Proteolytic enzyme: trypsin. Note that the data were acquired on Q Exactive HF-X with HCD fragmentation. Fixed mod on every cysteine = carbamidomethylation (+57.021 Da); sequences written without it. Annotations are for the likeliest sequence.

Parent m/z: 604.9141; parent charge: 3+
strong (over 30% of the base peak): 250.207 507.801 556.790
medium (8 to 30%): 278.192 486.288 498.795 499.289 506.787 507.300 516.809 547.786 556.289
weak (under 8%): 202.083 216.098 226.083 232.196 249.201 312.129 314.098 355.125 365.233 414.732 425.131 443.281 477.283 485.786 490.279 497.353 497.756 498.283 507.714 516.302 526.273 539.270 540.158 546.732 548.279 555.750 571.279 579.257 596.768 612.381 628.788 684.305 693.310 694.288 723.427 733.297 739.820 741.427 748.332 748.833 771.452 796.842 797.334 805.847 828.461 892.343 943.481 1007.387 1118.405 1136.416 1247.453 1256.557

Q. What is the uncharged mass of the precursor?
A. The m/z less the proton mass (1.00728), all multiplied by 3, is 1811.720 Da.

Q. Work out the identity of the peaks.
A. [(250.207, "y2 +VK(+4.03)"), (365.233, "y3 +D"), (497.353, "y4 +K(+4.03)"), (612.381, "y5 +D"), (741.427, "y6 +E"), (828.461, "y7 +S"), (414.732, "y7^2"), (943.481, "y8 +D"), (202.083, "b2 +NS"), (232.196, "y2-18"), (571.279, "y10-98^2"), (628.788, "y11-98^2"), (693.310, "y12-98^2"), (733.297, "y12-18^2"), (797.334, "y13-18^2"), (312.129, "b3-18")]

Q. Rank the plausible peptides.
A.
1. NSQEDS(+79.97)EDSEDK(+4.03)DVK(+4.03)	99%

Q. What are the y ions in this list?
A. y2, y3, y4, y5, y6, y7 and y8.

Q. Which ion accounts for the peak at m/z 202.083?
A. m/z 202.083 represents b2, namely the first 2 residues (NS), charge 1+.

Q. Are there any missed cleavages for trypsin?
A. None were missed.